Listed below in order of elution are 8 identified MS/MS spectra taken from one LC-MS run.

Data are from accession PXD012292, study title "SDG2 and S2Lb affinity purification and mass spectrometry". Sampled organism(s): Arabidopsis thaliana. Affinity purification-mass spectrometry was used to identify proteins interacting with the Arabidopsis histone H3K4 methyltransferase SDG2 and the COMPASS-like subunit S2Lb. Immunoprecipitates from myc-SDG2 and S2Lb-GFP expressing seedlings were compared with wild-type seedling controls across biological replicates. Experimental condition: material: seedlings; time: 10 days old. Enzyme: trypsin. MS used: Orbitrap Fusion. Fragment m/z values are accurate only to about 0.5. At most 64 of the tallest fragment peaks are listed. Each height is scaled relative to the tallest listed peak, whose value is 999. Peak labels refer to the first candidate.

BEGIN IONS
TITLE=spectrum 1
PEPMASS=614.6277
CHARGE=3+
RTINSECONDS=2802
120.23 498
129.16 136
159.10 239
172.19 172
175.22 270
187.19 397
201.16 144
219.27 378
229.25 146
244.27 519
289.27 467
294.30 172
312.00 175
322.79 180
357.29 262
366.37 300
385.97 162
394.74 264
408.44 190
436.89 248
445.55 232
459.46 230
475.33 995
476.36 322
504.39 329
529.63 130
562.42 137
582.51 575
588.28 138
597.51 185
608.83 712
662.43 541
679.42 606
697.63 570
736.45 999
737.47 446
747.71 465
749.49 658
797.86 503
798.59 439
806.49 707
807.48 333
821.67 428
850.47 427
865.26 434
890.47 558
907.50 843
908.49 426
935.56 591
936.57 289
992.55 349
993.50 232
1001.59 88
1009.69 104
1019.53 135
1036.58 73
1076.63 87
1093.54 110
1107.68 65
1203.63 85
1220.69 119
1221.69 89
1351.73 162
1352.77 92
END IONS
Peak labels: y6+ at 736.45, y3+ at 475.33, y8+ at 907.50, precursor-H2O+++ at 608.83, b8+ at 806.49, b7+ at 749.49, y5+ at 679.42, b9+ at 935.56, b12++ at 582.51, b6+ at 662.43, immonium F at 120.23, y2+ at 289.27, y6+ isotope at 737.47, y7+ at 850.47, y8+ isotope at 908.49, b10+ at 992.55, b8+ isotope at 807.48, b4+ at 504.39, y3+ isotope at 476.36, b9+ isotope at 936.57, y1+ at 175.22, b8-H2O++ at 394.74, b3+ at 357.29, immonium W at 159.10, b10+ isotope at 993.50, b9-H2O++ at 459.46, y4++ at 312.00, a1+ at 129.16, y9-NH3+ at 1019.53, b13+ at 1220.69, y10+ at 1093.54, b13+ isotope at 1221.69, b13-NH3+ at 1203.63, y9+ at 1036.58
Assignment: RLSFTGSGEGNGGFWNR (prob. 99%)
Calculated monoisotopic mass: 1840.8605 Da | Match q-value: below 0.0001 | Neutral mass: 1840.861 Da

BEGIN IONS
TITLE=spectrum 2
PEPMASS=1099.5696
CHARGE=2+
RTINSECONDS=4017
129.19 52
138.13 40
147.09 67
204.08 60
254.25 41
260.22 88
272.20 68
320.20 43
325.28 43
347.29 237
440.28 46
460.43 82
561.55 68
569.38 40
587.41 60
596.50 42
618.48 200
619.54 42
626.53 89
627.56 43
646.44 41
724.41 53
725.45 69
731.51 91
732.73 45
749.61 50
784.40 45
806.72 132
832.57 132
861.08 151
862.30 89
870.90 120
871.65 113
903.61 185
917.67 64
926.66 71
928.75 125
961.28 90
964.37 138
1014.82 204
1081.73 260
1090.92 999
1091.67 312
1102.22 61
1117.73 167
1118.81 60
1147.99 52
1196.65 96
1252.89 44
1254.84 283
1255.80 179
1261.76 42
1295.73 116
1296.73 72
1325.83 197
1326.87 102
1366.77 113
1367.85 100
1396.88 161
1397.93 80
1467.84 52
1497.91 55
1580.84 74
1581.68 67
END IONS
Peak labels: precursor-H2O++ at 1090.92, y12+ at 1254.84, b11+ at 1081.73, y3+ at 347.29, y20++ at 1014.82, y6+ at 618.48, y13+ at 1325.83, y9+ at 903.61, y12+ isotope at 1255.80, y11+ at 1117.73, y14+ at 1396.88, y19++ at 964.37, y16++ at 806.72, y8+ at 832.57, y18++ at 928.75, y17++ at 870.90, b13+ at 1295.73, b14+ at 1366.77, y13+ isotope at 1326.87, b14+ isotope at 1367.85, b12+ at 1196.65, y7+ at 731.51, y2+ at 260.22, y4+ at 460.43, y14+ isotope at 1397.93, b16+ at 1580.84, b13+ isotope at 1296.73, b3+ at 272.20, y5+ at 561.55, y1+ at 147.09, b16+ isotope at 1581.68, y11+ isotope at 1118.81, b6+ at 587.41, y15+ at 1497.91, y1-H2O+ at 129.19, b15+ at 1467.84, y15++ at 749.61, b5-H2O+ at 440.28, b8-H2O+ at 784.40, b4-H2O+ at 325.28, y6+ isotope at 619.54, b3-H2O+ at 254.25, b6-H2O+ at 569.38
Assignment: GLTADENTAAHDVATLGTISLK (prob. 99%)
Calculated monoisotopic mass: 2197.1226 Da | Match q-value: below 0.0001 | Neutral mass: 2197.125 Da

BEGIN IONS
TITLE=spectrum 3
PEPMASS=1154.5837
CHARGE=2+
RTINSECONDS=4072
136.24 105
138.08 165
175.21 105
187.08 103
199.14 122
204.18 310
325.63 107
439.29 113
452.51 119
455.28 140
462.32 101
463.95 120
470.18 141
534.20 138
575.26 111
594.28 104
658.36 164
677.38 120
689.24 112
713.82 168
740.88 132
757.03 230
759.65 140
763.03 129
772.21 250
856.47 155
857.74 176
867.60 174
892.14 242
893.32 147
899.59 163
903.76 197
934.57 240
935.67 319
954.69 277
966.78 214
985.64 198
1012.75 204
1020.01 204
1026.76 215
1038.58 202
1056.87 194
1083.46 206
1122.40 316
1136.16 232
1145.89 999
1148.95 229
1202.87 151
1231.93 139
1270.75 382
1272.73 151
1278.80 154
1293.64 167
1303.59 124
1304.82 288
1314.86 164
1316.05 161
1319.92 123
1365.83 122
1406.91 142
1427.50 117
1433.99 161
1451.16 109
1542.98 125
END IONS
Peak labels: precursor-H2O++ at 1145.89, y19++ at 935.67, y14+ at 1304.82, y16++ at 772.21, y12+ at 1026.76, b8+ at 903.76, y8+ at 658.36, y10+ at 856.47, y16+ at 1542.98, b4+ at 439.29, immonium Y at 136.24, b2+ or y1+ at 175.21
Assignment: SSYTIVDHTYDAVVVGAGGAGLR (prob. 99%)
Calculated monoisotopic mass: 2307.1495 Da | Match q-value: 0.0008 | Neutral mass: 2307.153 Da

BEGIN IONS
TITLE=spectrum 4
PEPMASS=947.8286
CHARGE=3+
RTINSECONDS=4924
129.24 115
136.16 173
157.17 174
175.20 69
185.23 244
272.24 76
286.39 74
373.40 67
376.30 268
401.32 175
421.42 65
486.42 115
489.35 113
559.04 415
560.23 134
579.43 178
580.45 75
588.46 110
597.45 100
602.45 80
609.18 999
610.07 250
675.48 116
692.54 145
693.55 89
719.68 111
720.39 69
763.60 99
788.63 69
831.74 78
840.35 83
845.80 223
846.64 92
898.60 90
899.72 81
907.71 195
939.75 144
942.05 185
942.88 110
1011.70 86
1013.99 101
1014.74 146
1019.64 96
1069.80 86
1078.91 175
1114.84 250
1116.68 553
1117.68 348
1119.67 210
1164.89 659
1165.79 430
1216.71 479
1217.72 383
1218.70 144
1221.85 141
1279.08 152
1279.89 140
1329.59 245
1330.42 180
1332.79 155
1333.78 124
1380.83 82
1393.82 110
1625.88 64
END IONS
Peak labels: y12++ at 609.18, y22++ at 1164.89, y12+ at 1216.71, y12+ isotope at 1217.72, y25++ at 1329.59, b2+ at 185.23, y11+ at 1119.67, precursor-H2O+++ at 942.05, y20++ at 1078.91, b4+ at 401.32, a2+ at 157.17, immonium Y at 136.16, y24++ at 1279.08, y7+ at 675.48, y1-H2O+ at 129.24, a5+ at 486.42, y20+++ at 719.68, y6+ at 588.46, y19++ at 1013.99, b6-H2O+ at 597.45, y20-H2O++ at 1069.80, b10-H2O+ at 1011.70, b3+ at 286.39, y8+ at 788.63, a4+ at 373.40, b15+ at 1625.88
Assignment: LATDITAETLGFTKYPPAYLSPEASGK (prob. 90%)
Calculated monoisotopic mass: 2840.4484 Da | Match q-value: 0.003 | Neutral mass: 2840.464 Da

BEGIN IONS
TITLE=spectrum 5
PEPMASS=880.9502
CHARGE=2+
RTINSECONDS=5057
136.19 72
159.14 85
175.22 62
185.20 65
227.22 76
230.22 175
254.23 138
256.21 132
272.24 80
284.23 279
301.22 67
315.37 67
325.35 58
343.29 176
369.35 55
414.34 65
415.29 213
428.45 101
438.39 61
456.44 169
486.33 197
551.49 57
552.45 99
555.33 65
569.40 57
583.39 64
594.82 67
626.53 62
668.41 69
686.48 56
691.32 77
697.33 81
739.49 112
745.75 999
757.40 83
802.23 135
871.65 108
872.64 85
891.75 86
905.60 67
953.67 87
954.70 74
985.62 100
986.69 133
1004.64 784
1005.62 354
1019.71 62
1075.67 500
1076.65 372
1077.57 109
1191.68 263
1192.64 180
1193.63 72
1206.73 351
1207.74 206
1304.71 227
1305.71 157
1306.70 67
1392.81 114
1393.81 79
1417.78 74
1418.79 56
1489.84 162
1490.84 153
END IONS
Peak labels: y14++ at 745.75, y10+ at 1004.64, y11+ at 1075.67, y11+ isotope at 1076.65, y10+ isotope at 1005.62, y12+ at 1206.73, b11-H2O+ at 1191.68, y12+ isotope at 1207.74, b11-H2O+ isotope at 1192.64, y14+ at 1489.84, y14+ isotope at 1490.84, b3-H2O+ at 254.23, y15++ at 802.23, y10-H2O+ at 986.69, y13+ at 1392.81, b7-H2O+ at 739.49, y6+ at 552.45, b7+ at 757.40, b3+ at 272.24, y13+ isotope at 1393.81, b6-H2O+ at 668.41, b5+ at 555.33, b6+ at 686.48, b4+ at 369.35
Assignment: GTLPWMAPELLSGSSSK (prob. 90%)
Calculated monoisotopic mass: 1759.8815 Da | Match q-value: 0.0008 | Neutral mass: 1759.886 Da

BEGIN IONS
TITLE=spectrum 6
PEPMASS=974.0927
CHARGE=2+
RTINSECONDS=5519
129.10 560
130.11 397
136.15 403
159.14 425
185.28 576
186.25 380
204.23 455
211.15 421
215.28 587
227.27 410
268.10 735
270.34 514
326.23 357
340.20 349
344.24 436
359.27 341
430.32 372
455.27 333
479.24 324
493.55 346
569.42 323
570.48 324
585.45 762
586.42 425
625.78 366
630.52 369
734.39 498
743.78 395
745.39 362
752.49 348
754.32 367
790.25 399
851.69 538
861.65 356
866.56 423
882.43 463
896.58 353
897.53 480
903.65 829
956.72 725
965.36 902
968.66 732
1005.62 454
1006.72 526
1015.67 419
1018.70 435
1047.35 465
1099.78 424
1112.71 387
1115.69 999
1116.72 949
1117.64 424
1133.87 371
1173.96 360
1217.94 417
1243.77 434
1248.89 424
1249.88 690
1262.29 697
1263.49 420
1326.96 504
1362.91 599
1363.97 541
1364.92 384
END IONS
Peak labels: precursor-H2O++ at 965.36, y5+ at 585.45, b11+ at 1249.88, b12+ at 1362.91, y1-H2O+ at 129.10, b12+ isotope at 1363.97, b2+ at 270.34, y3+ at 359.27
Assignment: IRPPGFINLQILPELVK (prob. 90%)
Calculated monoisotopic mass: 1946.1717 Da | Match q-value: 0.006 | Protein: NAD(P)H-quinone oxidoreductase subunit H, chloroplastic (ndhH, P56753) | Neutral mass: 1946.171 Da

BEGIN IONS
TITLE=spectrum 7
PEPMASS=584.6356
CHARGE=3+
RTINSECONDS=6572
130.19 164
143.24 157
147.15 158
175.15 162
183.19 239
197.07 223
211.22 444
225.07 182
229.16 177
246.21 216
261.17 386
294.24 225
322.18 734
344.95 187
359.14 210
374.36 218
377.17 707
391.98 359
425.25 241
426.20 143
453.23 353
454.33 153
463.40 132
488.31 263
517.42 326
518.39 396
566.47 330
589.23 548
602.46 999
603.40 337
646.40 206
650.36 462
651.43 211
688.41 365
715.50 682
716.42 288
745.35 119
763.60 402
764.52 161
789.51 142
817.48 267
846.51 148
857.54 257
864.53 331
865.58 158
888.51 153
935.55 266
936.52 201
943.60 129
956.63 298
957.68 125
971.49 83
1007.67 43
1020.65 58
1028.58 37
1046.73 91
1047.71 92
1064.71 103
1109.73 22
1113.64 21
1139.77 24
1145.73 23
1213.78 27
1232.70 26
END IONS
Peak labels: b6+ at 589.23, y5+ at 650.36, y6+ at 763.60, b5+ at 518.39, y2+ at 261.17, b7+ at 688.41, y7+ at 864.53, b8+ at 817.48, y8+ at 935.55, y3+ at 374.36, y5+ isotope at 651.43, y8+ isotope at 936.52, y1-NH3+ at 130.19, y6+ isotope at 764.52, y1+ at 147.15, y7+ isotope at 865.58, b9+ at 888.51, y7-H2O+ at 846.51, y9+ at 1064.71, b10-H2O+ at 971.49, y10-H2O+ at 1145.73
Assignment: M[Oxidation]GLEAAVEATLEFLNK (prob. 99%)
Calculated monoisotopic mass: 1750.8811 Da | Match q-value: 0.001 | Neutral mass: 1750.885 Da

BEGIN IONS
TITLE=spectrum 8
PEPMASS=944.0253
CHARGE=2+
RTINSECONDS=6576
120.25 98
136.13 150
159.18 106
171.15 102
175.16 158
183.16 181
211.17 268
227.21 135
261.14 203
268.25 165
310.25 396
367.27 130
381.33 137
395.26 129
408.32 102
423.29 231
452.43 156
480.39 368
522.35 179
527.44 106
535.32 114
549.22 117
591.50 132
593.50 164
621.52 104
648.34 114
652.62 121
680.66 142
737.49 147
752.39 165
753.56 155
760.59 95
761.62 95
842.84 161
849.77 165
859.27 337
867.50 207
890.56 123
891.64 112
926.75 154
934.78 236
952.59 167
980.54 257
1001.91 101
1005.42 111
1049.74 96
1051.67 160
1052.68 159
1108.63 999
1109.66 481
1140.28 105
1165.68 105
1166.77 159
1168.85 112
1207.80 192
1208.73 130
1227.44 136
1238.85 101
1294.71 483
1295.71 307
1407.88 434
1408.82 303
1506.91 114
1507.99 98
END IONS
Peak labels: y11+ at 1108.63, y13+ at 1294.71, y11+ isotope at 1109.66, y14+ at 1407.88, b5+ at 480.39, y17++ at 859.27, y13+ isotope at 1295.71, y14+ isotope at 1408.82, y9+ at 980.54, y8+ at 867.50, y3+ at 261.14, y12+ at 1207.80, y5+ at 522.35, y7+ at 752.39, b3+ at 268.25, b6+ at 593.50, y10+ at 1051.67, a5+ at 452.43, b7+ at 680.66, b4+ at 381.33, y12+ isotope at 1208.73, y15+ at 1506.91, y6+ at 621.52, b2+ at 171.15, y4+ at 408.32, y15+ isotope at 1507.99, immonium F at 120.25
Assignment: GIPLVLSVGALDMVNFGGK (prob. 99%)
Calculated monoisotopic mass: 1886.0336 Da | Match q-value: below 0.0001 | Neutral mass: 1886.036 Da